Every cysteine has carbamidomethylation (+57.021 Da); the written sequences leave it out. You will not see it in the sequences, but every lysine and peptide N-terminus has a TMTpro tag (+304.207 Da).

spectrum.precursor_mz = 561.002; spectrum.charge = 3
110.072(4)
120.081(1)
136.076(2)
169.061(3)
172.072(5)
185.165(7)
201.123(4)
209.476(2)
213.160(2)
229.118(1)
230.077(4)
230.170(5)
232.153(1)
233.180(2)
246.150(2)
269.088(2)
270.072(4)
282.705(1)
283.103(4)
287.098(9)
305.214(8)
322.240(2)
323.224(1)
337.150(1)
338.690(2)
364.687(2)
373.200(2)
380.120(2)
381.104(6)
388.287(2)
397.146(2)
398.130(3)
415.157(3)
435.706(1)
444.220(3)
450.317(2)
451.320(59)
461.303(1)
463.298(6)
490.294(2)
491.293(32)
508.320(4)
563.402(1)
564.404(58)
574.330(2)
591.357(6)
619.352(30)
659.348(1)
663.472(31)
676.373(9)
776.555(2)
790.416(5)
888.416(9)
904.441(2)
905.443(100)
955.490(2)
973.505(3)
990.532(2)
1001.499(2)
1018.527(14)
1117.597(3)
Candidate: WQGNDIVIK - high
PTMs: only the fixed ones
Share of listed intensity explained: 84%
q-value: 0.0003
Protein: Scaffold protein ILK (ILK, A0A9F2R9U8)
Protein positions: 179-187
Taxon: Python bivittatus
Observed mass: 1679.984 Da
Stretches of unproven order: none
Ion assignments: 172.07 GN internal, 185.17 IV-CO internal, 201.12 DI-CO internal, 213.16 IV internal, 229.12 DI internal, 230.08 ND internal, 282.71 y2++, 287.10 GND internal, 305.21 intact tag, 415.16 QGND internal, 451.32 y1, 463.30 a1, 491.29 b1, 564.40 y2, 591.36 a2, 619.35 b2, 659.35 b3-NH3, 663.47 y3, 676.37 b3, 776.56 y4, 790.42 b4, 888.42 b5-NH3, 905.44 b5, 990.53 a6, 1001.50 b6-NH3, 1018.53 b6, 1117.60 b7

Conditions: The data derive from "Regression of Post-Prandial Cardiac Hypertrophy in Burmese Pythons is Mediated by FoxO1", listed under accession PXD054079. organism=Python bivittatus. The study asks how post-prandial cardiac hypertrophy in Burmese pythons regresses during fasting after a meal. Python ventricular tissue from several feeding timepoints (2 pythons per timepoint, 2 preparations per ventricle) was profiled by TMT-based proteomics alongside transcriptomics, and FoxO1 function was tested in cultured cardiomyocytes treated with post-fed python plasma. Sample conditions: material: heart ventricle tissue; mixed: pooled feeding timepoints (TMT multiplex). The enzyme used for digestion was trypsin. Spectrometer: Q Exactive HF-X. Multiply charged fragments may be listed at their singly charged m/z, since the data were charge-deconvoluted.